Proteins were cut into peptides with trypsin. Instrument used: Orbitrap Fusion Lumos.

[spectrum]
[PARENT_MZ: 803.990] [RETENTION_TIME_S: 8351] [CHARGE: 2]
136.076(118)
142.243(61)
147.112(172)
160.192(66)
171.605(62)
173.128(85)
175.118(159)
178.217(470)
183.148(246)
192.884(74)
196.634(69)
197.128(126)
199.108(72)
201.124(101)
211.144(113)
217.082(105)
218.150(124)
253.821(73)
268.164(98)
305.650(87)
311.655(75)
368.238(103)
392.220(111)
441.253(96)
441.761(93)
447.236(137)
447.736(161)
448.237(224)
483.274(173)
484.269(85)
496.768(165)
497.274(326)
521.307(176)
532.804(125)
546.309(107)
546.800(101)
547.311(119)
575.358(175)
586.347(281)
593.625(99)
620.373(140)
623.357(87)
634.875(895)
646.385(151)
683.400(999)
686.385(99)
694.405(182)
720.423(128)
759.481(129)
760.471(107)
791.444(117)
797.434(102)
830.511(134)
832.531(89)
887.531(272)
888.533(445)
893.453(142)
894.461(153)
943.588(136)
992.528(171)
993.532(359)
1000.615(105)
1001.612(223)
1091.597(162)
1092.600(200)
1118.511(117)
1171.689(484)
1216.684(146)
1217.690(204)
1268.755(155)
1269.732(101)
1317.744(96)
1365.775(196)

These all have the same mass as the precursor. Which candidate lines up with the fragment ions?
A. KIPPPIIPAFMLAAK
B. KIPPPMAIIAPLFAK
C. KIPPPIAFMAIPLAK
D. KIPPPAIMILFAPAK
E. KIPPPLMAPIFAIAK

Option B.

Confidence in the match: almost certain, 98%
Fragment assignments:
mz,ion
147.11,y(1)
201.12,y(2)-NH3
218.15,y(2)
575.36,y(5)
586.35,y(11)^2
623.36,internal-PPMAII
634.88,y(12)^2
646.39,y(6)
683.40,y(13)^2
759.48,y(7)
830.51,b(8)-H2O
943.59,y(9)
1171.69,y(11)
1268.76,y(12)
1365.78,y(13)
Probably co-isolated: VPFIHVGNQVVSELGPIVQFVK (3+, m/z 802.79): b(2) 197.13, y(4) 521.31, y(5) 620.37, y(8) 887.53, b(9) 992.53, y(9) 1000.62, b(10) 1091.60, y(11) 1216.68